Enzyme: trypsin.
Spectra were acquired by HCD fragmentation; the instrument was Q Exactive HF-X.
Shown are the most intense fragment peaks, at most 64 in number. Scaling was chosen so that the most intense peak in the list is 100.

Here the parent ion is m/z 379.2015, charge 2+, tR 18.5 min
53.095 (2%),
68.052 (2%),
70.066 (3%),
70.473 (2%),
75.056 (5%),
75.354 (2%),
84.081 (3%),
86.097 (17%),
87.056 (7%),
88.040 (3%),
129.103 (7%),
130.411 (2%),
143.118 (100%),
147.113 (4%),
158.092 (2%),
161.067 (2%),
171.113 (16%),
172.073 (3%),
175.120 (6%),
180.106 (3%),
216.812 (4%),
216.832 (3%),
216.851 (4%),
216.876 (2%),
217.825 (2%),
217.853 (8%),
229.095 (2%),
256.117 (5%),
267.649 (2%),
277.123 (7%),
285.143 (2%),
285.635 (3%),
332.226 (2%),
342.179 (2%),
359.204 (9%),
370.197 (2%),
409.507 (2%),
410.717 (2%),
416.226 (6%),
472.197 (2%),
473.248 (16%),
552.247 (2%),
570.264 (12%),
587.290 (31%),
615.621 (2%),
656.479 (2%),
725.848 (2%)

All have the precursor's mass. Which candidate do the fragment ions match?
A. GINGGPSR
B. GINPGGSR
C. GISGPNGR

A - GINGGPSR.

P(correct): 0.99
Marked peaks:
143.118 a2
587.290 y6
86.097 Imm-L/I
473.248 y5
171.113 b2
570.264 y6-17
359.204 y3
87.056 Imm-N
416.226 y4
175.120 y1
70.066 Imm-P
172.073 int NG
285.635 y6-17^2
342.179 b4
229.095 int NGG
158.092 y1-17
370.197 parent-18^2
285.143 y6-18^2